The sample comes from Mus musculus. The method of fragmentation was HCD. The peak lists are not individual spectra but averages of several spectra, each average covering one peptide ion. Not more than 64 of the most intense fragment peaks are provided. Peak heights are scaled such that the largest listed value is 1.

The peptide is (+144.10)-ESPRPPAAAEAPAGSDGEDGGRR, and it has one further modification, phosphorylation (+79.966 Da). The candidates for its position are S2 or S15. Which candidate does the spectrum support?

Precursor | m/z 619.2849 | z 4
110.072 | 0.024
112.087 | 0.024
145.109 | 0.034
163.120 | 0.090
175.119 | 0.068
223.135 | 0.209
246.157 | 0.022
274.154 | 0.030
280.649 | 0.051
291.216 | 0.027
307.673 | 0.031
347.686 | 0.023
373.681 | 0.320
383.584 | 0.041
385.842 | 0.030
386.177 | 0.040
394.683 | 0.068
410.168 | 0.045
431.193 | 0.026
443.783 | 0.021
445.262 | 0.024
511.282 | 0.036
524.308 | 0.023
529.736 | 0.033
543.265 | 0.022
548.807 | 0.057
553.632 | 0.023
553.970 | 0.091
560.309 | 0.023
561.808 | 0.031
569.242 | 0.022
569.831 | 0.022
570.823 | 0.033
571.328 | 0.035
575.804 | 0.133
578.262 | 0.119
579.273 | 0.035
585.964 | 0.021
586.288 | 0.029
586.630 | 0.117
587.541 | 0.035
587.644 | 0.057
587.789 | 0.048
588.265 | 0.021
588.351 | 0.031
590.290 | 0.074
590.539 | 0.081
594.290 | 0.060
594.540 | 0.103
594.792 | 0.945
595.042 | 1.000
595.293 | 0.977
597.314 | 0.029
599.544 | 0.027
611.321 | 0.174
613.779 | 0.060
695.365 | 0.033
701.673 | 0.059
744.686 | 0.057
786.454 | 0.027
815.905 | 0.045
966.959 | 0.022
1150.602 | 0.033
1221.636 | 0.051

When tested against b10^2+ at 575.804, b11^2+ at 611.321 and b11 at 1221.636, the placement at S15 holds and the placement at S2 does not. Modification site S15, peptide (+144.10)-ESPRPPAAAEAPAGS(+79.97)DGEDGGRR.

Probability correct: 99%
Fragment matches: 112.087 is imm. R-NH3, 145.109 is intact tag, 175.119 is y1, 223.135 is y4^2+, 246.157 is a1, 274.154 is b1, 280.649 is y5^2+, 307.673 is b4^2+, 347.686 is b5-NH3^2+, 373.681 is y7^2+, 386.177 is int(DGGR), 431.193 is y8^2+, 445.262 is y4, 511.282 is b9^2+, 529.736 is y11-H3PO4^2+, 543.265 is y5-NH3, 575.804 is b10^2+, 578.262 is y12-H3PO4^2+, 594.792 is parent-H3PO4^4+, 595.042 is parent-H3PO4^4+ M+1, 595.293 is parent-H3PO4^4+ M+2, 597.314 is b4-NH3, 611.321 is b11^2+, 613.779 is y13-H3PO4^2+, 695.365 is b13^2+, 815.905 is b16-H3PO4^2+, 1150.602 is b10, 1221.636 is b11